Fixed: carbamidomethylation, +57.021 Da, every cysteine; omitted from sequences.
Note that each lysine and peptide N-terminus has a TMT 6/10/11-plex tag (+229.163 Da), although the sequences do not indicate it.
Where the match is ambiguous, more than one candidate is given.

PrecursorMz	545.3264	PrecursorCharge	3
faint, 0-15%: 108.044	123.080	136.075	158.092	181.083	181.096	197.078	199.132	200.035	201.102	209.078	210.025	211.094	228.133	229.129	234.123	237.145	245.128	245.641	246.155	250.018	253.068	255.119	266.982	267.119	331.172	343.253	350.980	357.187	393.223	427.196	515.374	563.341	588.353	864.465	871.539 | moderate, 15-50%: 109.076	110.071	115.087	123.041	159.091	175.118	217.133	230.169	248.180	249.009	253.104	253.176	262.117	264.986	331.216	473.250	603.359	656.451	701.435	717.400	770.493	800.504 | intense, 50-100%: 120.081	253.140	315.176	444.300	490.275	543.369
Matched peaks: 120.081 [imm(F)]; 158.092 [y1-NH3]; 175.118 [y1]; 217.133 [internal PF-CO]; 228.133 [internal LN]; 229.129 [y2-NH3]; 230.169 [whole tag]; 234.123 [internal NF-CO]; 245.128 [internal PF]; 245.641 [y4^2]; 246.155 [y2]; 262.117 [internal NF]; 331.216 [b1]; 393.223 [y3]; 444.300 [b2]; 473.250 [y4-NH3]; 490.275 [y4]; 515.374 [a3]; 543.369 [b3]; 603.359 [y5]; 656.451 [b4]; 717.400 [y6]; 770.493 [b5]; 864.465 [y7]
Ranking:
* TLVLNFNLPFAR (prob. 0.99)
Chemical formula: C75[13C]4H125N18[15N]O18
Monoisotopic mass: 1632.9555 Da
Precursor mass error: +1.2 ppm
Bond coverage: 11 of 11
Protein match: Beta-gamma crystallin domain containing 3 (Crybg3, A0A338P6N4)
Organism: Mus musculus
Measured neutral mass: 1632.957 Da

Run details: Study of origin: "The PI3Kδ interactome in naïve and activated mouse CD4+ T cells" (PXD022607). Derived from Mus musculus. Experimental condition: material: CD4+ T cell blasts; extract: streptavidin affinity purification; mixed: p110δ-AviTag vs control pull-down, unstimulated vs TCR-stimulated. For digestion, trypsin was used. Which instrument and fragmentation? Q Exactive Plus and HCD.